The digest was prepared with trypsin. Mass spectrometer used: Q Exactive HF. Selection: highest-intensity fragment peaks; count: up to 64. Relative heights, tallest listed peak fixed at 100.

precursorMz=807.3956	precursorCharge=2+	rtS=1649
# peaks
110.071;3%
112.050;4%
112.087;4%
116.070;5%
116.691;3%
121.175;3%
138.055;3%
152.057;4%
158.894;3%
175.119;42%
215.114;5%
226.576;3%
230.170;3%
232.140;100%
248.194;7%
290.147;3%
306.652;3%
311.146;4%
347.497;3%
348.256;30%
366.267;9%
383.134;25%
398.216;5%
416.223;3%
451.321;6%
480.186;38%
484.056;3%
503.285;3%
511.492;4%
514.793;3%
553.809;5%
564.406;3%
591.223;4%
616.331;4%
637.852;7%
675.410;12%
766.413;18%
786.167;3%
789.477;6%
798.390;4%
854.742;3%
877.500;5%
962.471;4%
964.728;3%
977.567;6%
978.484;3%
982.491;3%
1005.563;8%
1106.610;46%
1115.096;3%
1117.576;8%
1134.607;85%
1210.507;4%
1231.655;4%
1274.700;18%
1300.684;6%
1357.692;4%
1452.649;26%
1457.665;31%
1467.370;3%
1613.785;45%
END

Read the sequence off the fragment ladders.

The precursor, m/z 807.3956 with charge state 2+, has neutral mass 1612.777 Da.

Beginning at water plus a proton (19.018), read the y ions from the C-terminus:
y1 175.119: +156.101 = R
y2 232.140: +57.021 = G
y3 383.134: +150.994 = C(+47.98)
y4 480.186: +97.052 = P
y ion 1210.507: +730.321 = an open gap
Last y -> MH+ (whole peptide): 403.28 = V with the terminal +304.21

b ions read from the N-terminal end; the starting point is a proton (1.007):
b ion 675.410: +674.403 = an open gap
b ion 877.500: +202.090 = tentatively A + M, or T + T, order unknown
b ion 1005.563: +128.063 = Q
b ion 1134.607: +129.044 = E
b ion 1231.655: +97.048 = P
MH+ less water exceeds the last b ion by 364.12, corresponding to an open gap

Between the cleavages of b 675.410 and y 1210.507, by the precursor mass: 271.13 = tentatively D + R, order unknown

Together the steps give [TMTpro]-V<271.13><202.090>QEPC[Trioxidation]GR, with each open stretch written as its mass.

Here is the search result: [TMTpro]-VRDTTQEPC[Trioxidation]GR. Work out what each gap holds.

RD accounts for the 271.13 gap (calc. 271.128).
TT accounts for the 202.090 gap (calc. 202.095).
The peptide's calculated mass is 1612.780 Da.

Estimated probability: 0.90
Matched peaks: 175.119 = y1, 232.140 = y2, 383.134 = y3, 480.186 = y4, 1210.507 = y10, 675.410 = b3, 877.500 = b5, 1005.563 = b6, 503.285 = b6²⁺, 1134.607 = b7, 1231.655 = b8, 616.331 = b8²⁺, 215.114 = y2-NH3, 591.223 = y5-H2O, 1117.576 = b7-NH3, 977.567 = a6, 1106.610 = a7, 798.390 = p-H2O²⁺, 1613.785 = p, 112.087 = immonium R-NH3